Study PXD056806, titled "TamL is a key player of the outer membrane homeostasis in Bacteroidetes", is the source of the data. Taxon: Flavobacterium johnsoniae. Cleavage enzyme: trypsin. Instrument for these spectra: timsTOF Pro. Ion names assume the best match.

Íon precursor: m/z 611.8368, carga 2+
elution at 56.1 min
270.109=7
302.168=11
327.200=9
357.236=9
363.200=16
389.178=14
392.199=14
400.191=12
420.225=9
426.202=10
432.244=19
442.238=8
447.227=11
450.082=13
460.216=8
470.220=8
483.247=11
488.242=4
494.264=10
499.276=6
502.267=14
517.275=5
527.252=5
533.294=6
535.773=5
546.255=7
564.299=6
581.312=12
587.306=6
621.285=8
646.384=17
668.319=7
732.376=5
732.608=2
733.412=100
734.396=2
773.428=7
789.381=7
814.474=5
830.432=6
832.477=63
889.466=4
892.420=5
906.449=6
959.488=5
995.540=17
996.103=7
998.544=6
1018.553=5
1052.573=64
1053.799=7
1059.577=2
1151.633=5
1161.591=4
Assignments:
y4: 432.244
y5 +T: 533.294
y6 +I: 646.384
y7 +S: 733.412
y8 +V: 832.477
y9 +Y: 995.540
y10 +G: 1052.573
y11 +V: 1151.633
b9: 906.449
y8-H2O: 814.474
b8-H2O: 773.428
b10-H2O: 959.488
Suggested sequence: AVGYVSITDAVK (99%)
PTMs: none | Chemical formula: C55H91N13O18 | Theoretical neutral mass: 1221.6605 Da | Protein: Cu2+-exporting ATPase (SAMN05444388_103172, A0A1M5KQH5) | Position in protein: 646-657 | Species: Flavobacterium johnsoniae | Measured neutral mass: 1221.659 Da | Residues whose order the peaks leave open: A10-K12